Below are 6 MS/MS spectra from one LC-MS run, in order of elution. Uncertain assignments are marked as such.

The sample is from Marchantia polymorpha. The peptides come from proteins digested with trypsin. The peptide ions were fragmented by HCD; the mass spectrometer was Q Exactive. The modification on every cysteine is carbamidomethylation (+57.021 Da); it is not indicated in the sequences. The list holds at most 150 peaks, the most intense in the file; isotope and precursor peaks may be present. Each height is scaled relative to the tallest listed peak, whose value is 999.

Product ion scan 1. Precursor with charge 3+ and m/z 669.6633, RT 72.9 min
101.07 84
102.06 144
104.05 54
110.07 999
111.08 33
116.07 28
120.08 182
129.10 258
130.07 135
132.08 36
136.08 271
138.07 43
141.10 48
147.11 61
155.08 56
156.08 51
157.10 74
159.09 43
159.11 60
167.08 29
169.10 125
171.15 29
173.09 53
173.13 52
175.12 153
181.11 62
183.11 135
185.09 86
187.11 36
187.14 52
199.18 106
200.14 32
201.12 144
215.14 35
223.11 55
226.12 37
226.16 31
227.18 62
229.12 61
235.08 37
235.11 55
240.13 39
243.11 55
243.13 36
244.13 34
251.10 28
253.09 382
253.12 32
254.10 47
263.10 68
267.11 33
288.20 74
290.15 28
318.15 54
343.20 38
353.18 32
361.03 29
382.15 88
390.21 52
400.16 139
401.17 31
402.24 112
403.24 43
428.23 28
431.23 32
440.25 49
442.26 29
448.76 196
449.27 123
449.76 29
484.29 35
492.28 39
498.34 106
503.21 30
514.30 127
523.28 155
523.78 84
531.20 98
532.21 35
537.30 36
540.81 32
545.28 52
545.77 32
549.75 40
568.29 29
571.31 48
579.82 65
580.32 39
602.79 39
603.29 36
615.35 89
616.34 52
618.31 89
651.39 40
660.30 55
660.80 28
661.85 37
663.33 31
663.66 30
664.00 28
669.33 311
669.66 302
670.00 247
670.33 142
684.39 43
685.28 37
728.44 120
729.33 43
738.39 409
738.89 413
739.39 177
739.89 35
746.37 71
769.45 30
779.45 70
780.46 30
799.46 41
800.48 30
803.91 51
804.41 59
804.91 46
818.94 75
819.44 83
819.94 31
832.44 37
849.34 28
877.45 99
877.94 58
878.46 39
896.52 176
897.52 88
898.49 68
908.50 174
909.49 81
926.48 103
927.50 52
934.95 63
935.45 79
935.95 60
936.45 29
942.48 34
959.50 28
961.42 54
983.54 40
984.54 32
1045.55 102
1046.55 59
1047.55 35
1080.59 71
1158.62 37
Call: no reliable match

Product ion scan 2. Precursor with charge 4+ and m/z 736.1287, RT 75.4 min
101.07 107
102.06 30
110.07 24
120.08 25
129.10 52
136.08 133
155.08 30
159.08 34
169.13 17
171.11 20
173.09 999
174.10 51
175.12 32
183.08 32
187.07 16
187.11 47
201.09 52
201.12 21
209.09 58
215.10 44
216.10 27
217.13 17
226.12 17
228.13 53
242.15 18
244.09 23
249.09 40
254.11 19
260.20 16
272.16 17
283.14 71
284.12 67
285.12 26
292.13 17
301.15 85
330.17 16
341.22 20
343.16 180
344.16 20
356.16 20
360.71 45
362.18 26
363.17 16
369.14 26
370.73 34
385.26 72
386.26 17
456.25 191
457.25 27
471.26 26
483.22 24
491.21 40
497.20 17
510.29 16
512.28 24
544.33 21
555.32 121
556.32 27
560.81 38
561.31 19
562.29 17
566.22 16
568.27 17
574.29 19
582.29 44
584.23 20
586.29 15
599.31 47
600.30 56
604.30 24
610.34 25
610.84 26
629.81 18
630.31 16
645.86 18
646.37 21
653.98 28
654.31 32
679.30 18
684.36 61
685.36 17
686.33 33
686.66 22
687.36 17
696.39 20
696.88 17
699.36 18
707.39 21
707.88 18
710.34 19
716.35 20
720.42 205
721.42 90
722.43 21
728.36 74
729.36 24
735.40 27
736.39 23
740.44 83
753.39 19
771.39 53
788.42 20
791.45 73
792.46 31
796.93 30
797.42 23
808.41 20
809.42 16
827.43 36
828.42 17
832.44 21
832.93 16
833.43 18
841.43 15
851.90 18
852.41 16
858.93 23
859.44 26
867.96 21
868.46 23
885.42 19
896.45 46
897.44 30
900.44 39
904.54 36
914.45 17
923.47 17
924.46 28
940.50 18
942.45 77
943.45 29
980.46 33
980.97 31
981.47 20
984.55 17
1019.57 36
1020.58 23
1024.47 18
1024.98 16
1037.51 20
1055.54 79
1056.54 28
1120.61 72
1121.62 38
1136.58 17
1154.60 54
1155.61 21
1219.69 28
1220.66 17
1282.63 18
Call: EAADQSLKAYQAASNTAVTDLAPTHPIR with an M+2 precursor
ID confidence: 0.98
What each peak is:
immonium Q: 101.07
a1: 102.06
immonium H: 110.07
immonium Y: 136.08
internal AS: 159.08
internal AV: 171.11
a2: 173.09
a2 isotope: 174.10
y1: 175.12
b2-H2O: 183.08
internal AD: 187.07
b2: 201.09
internal SL: 201.12
internal QS: 216.10
internal DQ: 244.09
b3-H2O: 254.11
internal TAV: 272.16
internal YQ: 292.13
internal TDL: 330.17
y6^2+: 360.71
internal AYQ: 363.17
b4-H2O: 369.14
y3: 385.26
y3 isotope: 386.26
b5-H2O: 497.20
y9^2+: 510.29
y10^2+: 560.81
y10^2+ isotope: 561.31
b6-H2O: 584.23
y11^2+: 610.34
y11^2+ isotope: 610.84
b12-H2O^2+: 629.81
b12-H2O^2+ isotope: 630.31
y12^2+: 645.86
y12^2+ isotope: 646.37
y13^2+: 696.39
y6: 720.42
y6 isotope: 721.42
y6 2nd isotope: 722.43
y15-NH3^2+: 788.42
y7: 791.45
y7 isotope: 792.46
y15^2+: 796.93
y16^2+: 832.44
b17-H2O^2+: 851.90
b17-H2O^2+ isotope: 852.41
y17^2+: 867.96
y17^2+ isotope: 868.46
b9-H2O: 896.45
y8: 904.54
y9: 1019.57
y10: 1120.61
y10 isotope: 1121.62
y11: 1219.69

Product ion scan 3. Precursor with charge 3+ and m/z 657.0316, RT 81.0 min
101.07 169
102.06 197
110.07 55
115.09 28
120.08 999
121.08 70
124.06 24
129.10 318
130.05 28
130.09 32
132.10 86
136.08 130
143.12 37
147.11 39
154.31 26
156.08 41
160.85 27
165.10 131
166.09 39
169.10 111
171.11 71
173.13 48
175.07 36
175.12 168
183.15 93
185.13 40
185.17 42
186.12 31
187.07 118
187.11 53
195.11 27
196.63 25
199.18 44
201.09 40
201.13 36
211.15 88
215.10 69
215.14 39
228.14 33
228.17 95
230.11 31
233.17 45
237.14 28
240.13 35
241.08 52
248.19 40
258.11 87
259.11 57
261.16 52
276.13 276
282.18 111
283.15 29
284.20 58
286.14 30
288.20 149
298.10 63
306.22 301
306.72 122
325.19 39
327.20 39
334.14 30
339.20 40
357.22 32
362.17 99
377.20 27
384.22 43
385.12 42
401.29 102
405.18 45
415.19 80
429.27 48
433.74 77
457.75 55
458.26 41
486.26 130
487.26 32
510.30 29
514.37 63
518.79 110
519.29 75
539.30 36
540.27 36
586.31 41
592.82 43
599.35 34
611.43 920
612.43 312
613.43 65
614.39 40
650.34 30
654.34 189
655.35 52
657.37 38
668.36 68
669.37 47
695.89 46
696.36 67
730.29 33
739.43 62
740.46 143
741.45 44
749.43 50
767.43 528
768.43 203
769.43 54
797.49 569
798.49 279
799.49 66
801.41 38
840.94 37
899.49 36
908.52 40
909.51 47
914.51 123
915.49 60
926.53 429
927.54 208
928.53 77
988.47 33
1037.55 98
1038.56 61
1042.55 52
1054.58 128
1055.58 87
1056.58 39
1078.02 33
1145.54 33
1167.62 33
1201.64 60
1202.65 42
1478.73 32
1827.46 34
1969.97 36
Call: VKEEPAIFQEGEPLILR with an M+1 precursor
ID confidence: 0.99
What each peak is:
immonium Q: 101.07
immonium E: 102.06
immonium F: 120.08
immonium F isotope: 121.08
internal PA: 169.10
y1: 175.12
internal AI: 185.13
internal EG: 187.07
b2-NH3: 211.15
b2: 228.17
internal QE-CO: 230.11
internal IF-CO: 233.17
internal QE: 258.11
internal IF: 261.16
internal FQ: 276.13
internal PAI: 282.18
y2: 288.20
y5^2+: 306.22
y5^2+ isotope: 306.72
b3-H2O: 339.20
b3: 357.22
b7^2+: 384.22
y3: 401.29
internal FQE: 405.18
b8^2+: 457.75
a4: 458.26
b4: 486.26
b4 isotope: 487.26
y4: 514.37
y9-H2O^2+: 518.79
y9-H2O^2+ isotope: 519.29
b10^2+: 586.31
y10-NH3^2+: 592.82
y5: 611.43
y5 isotope: 612.43
y5 2nd isotope: 613.43
b6: 654.34
b6 isotope: 655.35
a7: 739.43
y6: 740.46
b7-H2O: 749.43
b7: 767.43
b7 isotope: 768.43
y7: 797.49
y7 isotope: 798.49
y7 2nd isotope: 799.49
b15^2+: 840.94
y8-H2O: 908.52
y8-NH3: 909.51
b8: 914.51
y8: 926.53
y8 isotope: 927.54
y9-NH3: 1037.55
y9-NH3 isotope: 1038.56
b9: 1042.55
y9: 1054.58
y9 isotope: 1055.58
y9 2nd isotope: 1056.58
y10: 1201.64
y10 isotope: 1202.65

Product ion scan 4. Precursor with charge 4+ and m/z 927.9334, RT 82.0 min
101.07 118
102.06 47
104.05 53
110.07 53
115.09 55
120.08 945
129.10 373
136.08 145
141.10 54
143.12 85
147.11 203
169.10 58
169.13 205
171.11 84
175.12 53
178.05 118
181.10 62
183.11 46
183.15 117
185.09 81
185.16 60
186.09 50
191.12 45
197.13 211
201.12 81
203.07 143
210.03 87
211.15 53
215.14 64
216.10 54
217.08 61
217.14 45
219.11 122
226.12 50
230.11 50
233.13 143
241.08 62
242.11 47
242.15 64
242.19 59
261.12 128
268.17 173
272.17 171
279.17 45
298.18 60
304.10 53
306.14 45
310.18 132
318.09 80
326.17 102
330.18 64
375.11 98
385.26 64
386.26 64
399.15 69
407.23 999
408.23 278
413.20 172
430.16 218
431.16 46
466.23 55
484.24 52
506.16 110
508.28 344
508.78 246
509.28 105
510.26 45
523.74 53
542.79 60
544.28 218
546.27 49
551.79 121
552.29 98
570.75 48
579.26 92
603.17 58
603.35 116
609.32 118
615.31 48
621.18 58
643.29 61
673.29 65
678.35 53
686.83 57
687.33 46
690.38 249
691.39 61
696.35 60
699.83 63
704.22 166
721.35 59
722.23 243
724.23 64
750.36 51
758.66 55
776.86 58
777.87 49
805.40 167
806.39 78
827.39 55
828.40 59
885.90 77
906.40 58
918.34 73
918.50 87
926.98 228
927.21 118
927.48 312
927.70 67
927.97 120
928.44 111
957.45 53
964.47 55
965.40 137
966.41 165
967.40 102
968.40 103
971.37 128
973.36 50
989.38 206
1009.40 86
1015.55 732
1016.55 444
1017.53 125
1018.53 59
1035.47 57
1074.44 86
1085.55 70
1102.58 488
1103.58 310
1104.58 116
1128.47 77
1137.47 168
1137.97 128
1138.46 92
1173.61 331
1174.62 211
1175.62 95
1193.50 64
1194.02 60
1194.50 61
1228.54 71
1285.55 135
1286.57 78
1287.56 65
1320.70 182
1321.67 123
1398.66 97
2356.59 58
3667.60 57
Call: SDDGMDTPVAPGSSSKPADDSQAGLFASPLDSPVPYK with an M+2 precursor
ID confidence: 0.98
What each peak is:
immonium Q: 101.07
immonium M: 104.05
immonium F: 120.08
y1-H2O: 129.10
immonium Y: 136.08
internal AP-CO: 141.10
internal VA-CO: 143.12
y1: 147.11
internal AP: 169.10
internal PV-CO: 169.13
internal VA: 171.11
internal PL-CO: 183.15
internal SP: 185.09
internal FA-CO: 191.12
internal PV: 197.13
b2: 203.07
internal PL: 211.15
internal SQ: 216.10
internal DT: 217.08
internal FA: 219.11
internal APG: 226.12
internal PY-CO: 233.13
internal PGS: 242.11
internal AGL: 242.15
internal PY: 261.12
internal PVA: 268.17
internal TPV: 298.18
internal DGM: 304.10
internal FAS: 306.14
y2: 310.18
b3: 318.09
internal PLD: 326.17
b4: 375.11
internal PADD: 399.15
y3: 407.23
y3 isotope: 408.23
internal DTPV: 413.20
b5: 506.16
y9^2+: 508.28
y9^2+ isotope: 508.78
y9^2+ 2nd isotope: 509.28
internal PLDSP: 510.26
y10-H2O^2+: 542.79
internal PGSSSK: 544.28
y10^2+: 551.79
y10^2+ isotope: 552.29
b6-H2O: 603.17
y5: 603.35
internal PLDSPV: 609.32
b6: 621.18
y6: 690.38
y6 isotope: 691.39
b7-H2O: 704.22
b7: 722.23
y7: 805.40
b9: 918.34
y8: 918.50
b10-H2O: 971.37
b10: 989.38
y9: 1015.55
y9 isotope: 1016.55
y10-NH3: 1085.55
y10: 1102.58
y10 isotope: 1103.58
y10 2nd isotope: 1104.58
b24-H2O^2+: 1128.47
b24^2+: 1137.47
b24^2+ isotope: 1137.97
y11: 1173.61
y11 isotope: 1174.62
y11 2nd isotope: 1175.62
y12: 1320.70

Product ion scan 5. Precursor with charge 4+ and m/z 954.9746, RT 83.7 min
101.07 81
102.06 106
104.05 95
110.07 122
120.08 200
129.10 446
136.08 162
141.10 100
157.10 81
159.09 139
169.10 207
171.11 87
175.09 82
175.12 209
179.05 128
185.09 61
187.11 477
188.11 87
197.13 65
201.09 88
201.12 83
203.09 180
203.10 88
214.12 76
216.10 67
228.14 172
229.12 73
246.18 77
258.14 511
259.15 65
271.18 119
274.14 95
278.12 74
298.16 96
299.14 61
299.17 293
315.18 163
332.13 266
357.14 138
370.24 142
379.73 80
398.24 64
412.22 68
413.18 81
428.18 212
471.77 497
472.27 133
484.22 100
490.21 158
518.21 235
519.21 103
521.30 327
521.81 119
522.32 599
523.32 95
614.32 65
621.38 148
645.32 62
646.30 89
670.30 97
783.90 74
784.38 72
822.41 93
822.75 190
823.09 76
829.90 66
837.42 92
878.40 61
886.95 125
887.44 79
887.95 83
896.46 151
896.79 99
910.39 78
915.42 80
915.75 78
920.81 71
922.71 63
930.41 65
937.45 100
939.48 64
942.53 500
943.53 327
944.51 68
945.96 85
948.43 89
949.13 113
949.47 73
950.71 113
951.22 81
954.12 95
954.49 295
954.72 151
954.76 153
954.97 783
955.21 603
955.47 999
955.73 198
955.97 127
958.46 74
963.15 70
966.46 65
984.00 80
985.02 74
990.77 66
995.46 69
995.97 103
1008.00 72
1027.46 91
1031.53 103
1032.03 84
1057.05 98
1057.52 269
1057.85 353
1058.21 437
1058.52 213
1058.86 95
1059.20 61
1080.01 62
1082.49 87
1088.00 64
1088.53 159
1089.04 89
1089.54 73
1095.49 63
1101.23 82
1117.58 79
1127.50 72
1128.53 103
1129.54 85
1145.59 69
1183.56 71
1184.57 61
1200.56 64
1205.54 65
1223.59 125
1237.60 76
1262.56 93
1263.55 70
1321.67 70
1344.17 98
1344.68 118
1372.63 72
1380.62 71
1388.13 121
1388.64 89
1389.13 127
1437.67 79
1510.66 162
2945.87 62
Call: MAEWKPWEAPEGYKVQIMIEENDVPSHVPLHR with an M+1 precursor
ID confidence: 0.85
Alternatives: MAEWKPWEAPEGYKVQ(+0.98)IMIEENDVPSHVPLHR (0.05)
Deamidation and a 13C precursor both add about 1 Da.
What each peak is under the best match:
immonium Q: 101.07
immonium E: 102.06
immonium M: 104.05
immonium H: 110.07
immonium Y: 136.08
immonium W: 159.09
a2: 175.09
y1: 175.12
b2: 203.09
b3: 332.13
y6^2+: 379.73
internal PWE: 413.18
y8^2+: 471.77
y8^2+ isotope: 472.27
internal PWEA: 484.22
a4: 490.21
b4: 518.21
b4 isotope: 519.21
y9^2+: 521.30
y9^2+ isotope: 521.81
y4: 522.32
y4 isotope: 523.32
y5: 621.38
b5: 646.30
y15^2+: 886.95
y15^2+ isotope: 887.44
y15^2+ 2nd isotope: 887.95
y23^3+: 896.46
y23^3+ isotope: 896.79
y8: 942.53
y8 isotope: 943.53
p^4+: 954.72
p^4+ isotope: 954.97
p^4+ 2nd isotope: 955.21
p^4+ 3rd isotope: 955.47
y25^3+: 963.15
y18^2+: 1057.05
y27^3+: 1057.52
y27^3+ isotope: 1057.85
b20-NH3^2+: 1200.56
y23^2+: 1344.17
y23^2+ isotope: 1344.68
b23^2+: 1388.13
b23^2+ isotope: 1388.64
b24^2+: 1437.67

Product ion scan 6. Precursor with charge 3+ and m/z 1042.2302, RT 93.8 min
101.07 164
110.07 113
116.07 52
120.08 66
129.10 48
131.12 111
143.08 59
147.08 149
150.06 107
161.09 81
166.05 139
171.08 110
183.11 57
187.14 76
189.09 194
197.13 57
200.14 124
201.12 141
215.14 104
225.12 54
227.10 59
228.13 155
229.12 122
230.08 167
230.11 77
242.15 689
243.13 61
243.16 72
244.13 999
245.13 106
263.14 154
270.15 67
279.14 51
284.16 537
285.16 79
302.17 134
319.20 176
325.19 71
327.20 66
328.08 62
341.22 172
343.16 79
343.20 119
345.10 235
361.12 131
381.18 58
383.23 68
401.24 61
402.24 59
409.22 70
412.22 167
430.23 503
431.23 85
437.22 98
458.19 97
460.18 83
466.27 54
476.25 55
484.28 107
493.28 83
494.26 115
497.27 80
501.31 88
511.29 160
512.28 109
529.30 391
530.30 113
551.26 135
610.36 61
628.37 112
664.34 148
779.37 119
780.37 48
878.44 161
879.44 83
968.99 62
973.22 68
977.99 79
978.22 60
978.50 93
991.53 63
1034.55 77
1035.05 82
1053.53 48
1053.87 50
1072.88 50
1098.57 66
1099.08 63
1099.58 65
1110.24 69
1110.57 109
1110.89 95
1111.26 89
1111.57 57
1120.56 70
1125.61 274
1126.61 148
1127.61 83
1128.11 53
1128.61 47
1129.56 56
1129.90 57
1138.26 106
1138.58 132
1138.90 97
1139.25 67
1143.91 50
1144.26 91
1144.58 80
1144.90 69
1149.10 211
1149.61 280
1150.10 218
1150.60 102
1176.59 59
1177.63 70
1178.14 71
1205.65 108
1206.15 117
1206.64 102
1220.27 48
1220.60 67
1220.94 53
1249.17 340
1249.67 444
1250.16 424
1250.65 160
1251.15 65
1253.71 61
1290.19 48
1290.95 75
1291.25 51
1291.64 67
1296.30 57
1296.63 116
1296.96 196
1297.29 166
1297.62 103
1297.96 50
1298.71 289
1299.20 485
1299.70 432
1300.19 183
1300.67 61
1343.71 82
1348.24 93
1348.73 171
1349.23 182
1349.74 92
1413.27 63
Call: STLQVVSLTQIQLEEAMKPVRFEGPVPQ
ID confidence: 0.99
What each peak is:
immonium Q: 101.07
immonium F: 120.08
y1: 147.08
a2: 161.09
b2-H2O: 171.08
internal SL-H2O: 183.11
internal TL-CO: 187.14
b2: 189.09
internal PV: 197.13
internal QV-CO: 200.14
internal SL: 201.12
internal TL: 215.14
y2-NH3: 227.10
internal QV: 228.13
internal TQ: 230.11
internal LQ: 242.15
internal LQ isotope: 243.16
y2: 244.13
y2 isotope: 245.13
b3-H2O: 284.16
b3-H2O isotope: 285.16
b3: 302.17
y3-H2O: 325.19
internal QVV: 327.20
internal LQV: 341.22
y3: 343.20
internal VSLT: 401.24
a4: 402.24
b4-H2O: 412.22
b4: 430.23
b4 isotope: 431.23
internal IQLE: 484.28
y5: 497.27
a5: 501.31
b5-H2O: 511.29
b5: 529.30
b5 isotope: 530.30
b6-H2O: 610.36
b6: 628.37
b18-H2O^2+: 991.53
y18^2+: 1034.55
y18^2+ isotope: 1035.05
y19^2+: 1098.57
y19^2+ isotope: 1099.08
y19^2+ 2nd isotope: 1099.58
y10: 1125.61
y10 isotope: 1126.61
y10 2nd isotope: 1127.61
y10 3rd isotope: 1128.61
y20^2+: 1149.10
y20^2+ isotope: 1149.61
y20^2+ 2nd isotope: 1150.10
y20^2+ 3rd isotope: 1150.60
y21^2+: 1205.65
y21^2+ isotope: 1206.15
y21^2+ 2nd isotope: 1206.64
y22^2+: 1249.17
y22^2+ isotope: 1249.67
y22^2+ 2nd isotope: 1250.16
y11: 1253.71
y23-NH3^2+: 1290.19
y24^2+: 1348.24
y24^2+ isotope: 1348.73
y24^2+ 2nd isotope: 1349.23
y24^2+ 3rd isotope: 1349.74